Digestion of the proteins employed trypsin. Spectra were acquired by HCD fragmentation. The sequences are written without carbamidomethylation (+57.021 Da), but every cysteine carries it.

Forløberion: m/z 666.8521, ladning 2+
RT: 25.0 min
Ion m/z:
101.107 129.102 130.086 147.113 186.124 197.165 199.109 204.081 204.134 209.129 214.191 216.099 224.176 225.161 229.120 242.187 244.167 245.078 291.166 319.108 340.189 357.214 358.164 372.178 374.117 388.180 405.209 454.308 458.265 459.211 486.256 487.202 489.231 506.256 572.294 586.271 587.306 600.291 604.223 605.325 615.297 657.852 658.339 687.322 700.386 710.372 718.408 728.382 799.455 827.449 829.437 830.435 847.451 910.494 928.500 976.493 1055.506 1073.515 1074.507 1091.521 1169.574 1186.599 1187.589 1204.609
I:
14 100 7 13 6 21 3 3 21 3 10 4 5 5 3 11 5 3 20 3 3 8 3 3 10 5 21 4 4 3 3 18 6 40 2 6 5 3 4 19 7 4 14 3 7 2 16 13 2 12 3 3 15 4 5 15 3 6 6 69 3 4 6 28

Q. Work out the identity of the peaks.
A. 101.107 a1, 129.102 y1-H2O, 130.086 y1-NH3, 147.113 y1, 186.124 y2-H2O, 204.134 y2, 214.191 a2, 216.099 internal TN, 224.176 b2-H2O, 225.161 b2-NH3, 229.120 internal ID, 242.187 b2, 245.078 internal DE, 291.166 y3, 340.189 b3-NH3, 357.214 b3, 372.178 internal EEL, 374.117 internal DEE, 388.180 y4-NH3, 405.209 y4, 486.256 b4, 487.202 internal IDEE, 489.231 y5-NH3, 506.256 y5, 587.306 a5, 605.325 y6, 615.297 b5, 657.852 prec-H2O++, 658.339 prec-NH3++, 700.386 a6, 710.372 b6-H2O, 718.408 y7, 728.382 b6, 799.455 a7, 827.449 b7, 829.437 y8-H2O, 830.435 y8-H2O M+1, 847.451 y8, 910.494 b8-H2O, 928.500 b8, 976.493 y9, 1073.515 y10-H2O, 1091.521 y10, 1169.574 b11-NH3, 1186.599 b11, 1187.589 y11-NH3, 1204.609 y11

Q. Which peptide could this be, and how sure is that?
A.
  KIDEELVTNSGK	0.99

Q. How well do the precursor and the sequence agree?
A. The m/z should be 666.8539 in theory, so the error is -2.7 ppm.

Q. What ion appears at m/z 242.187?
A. The ion observed at m/z 242.187 is b2. It represents the first 2 residues (KI), charge 1+.

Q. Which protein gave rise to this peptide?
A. Lymphoid-specific helicase (HELLS, Q9NRZ9), residues 589 to 600.

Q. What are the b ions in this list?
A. b2, b3, b4, b5, b6, b7, b8 and b11.